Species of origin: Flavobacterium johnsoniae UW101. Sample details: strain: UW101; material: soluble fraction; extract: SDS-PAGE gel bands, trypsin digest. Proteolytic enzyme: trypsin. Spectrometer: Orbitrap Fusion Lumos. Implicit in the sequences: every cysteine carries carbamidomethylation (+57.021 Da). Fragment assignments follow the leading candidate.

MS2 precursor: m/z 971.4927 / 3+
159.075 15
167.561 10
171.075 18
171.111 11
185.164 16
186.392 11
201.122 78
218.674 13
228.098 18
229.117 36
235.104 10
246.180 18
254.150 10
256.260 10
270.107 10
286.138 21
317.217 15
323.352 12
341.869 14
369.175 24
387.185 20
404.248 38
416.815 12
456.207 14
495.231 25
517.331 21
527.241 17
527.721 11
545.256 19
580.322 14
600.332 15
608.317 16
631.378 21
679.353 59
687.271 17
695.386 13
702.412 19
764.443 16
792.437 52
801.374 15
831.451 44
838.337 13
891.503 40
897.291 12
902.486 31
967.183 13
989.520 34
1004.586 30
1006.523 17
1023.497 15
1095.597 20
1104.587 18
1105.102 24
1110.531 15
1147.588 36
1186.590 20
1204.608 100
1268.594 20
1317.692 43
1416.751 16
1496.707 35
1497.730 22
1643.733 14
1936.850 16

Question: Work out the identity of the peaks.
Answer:
* 159.075 = GT internal
* 171.111 = LG internal
* 201.122 = a2
* 229.117 = b2
* 246.180 = y2
* 286.138 = b3
* 317.217 = y3
* 369.175 = b4-H2O
* 387.185 = b4
* 404.248 = y4
* 456.207 = b5-H2O
* 495.231 = PPYH internal
* 517.331 = y5
* 527.241 = b6-H2O
* 545.256 = b6
* 608.317 = PPYHL internal
* 631.378 = y6
* 679.353 = PPYHLA internal
* 687.271 = b7-H2O
* 695.386 = PYHLAL internal
* 702.412 = y7
* 792.437 = y17-NH3++
* 831.451 = y8
* 902.486 = y9
* 989.520 = y10
* 1095.597 = y22-H2O++
* 1147.588 = y12
* 1186.590 = y13-H2O
* 1204.608 = y13
* 1317.692 = y14
* 1416.751 = y15
* 1496.707 = b14

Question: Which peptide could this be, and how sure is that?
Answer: DLGTSACPPYHLALVIGGTSAEANLSAVK
How sure: almost certain, 99%

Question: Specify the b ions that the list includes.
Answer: b2, b3, b4, b6 and b14.